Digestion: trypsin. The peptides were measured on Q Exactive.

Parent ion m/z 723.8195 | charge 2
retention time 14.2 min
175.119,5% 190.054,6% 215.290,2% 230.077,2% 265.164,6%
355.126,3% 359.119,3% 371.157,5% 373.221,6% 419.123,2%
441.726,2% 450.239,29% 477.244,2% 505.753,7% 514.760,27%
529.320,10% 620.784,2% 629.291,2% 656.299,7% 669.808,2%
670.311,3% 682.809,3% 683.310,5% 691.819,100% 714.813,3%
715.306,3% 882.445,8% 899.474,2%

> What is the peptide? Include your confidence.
{"[Acetyl]-M[Oxidation]NDEPGTDRPTR": 0.99}

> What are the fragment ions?
y1 175.119
b1 190.054
internal ND 230.077
b3-CH4SO 355.126
internal NDE 359.119
internal PGTD 371.157
y3 373.221
b3 419.123
y8-NH3^2+ 441.726
y8^2+ 450.239
y9-H2O^2+ 505.753
y9^2+ 514.760
y4 529.320
y11-NH3^2+ 620.784
y11^2+ 629.291
prec-CH4SO^2+ 691.819
prec-H2O^2+ 714.813
prec-NH3^2+ 715.306
y8-NH3 882.445
y8 899.474

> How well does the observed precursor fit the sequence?
Calc. m/z 723.8175, error +2.7 ppm.

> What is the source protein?
Secreted protein (FRAAL1879, Q0RPK2), residues 1 to 12.

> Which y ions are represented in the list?
y1, y3, y4, y8, y9 and y11.

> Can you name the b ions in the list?
b1 and b3.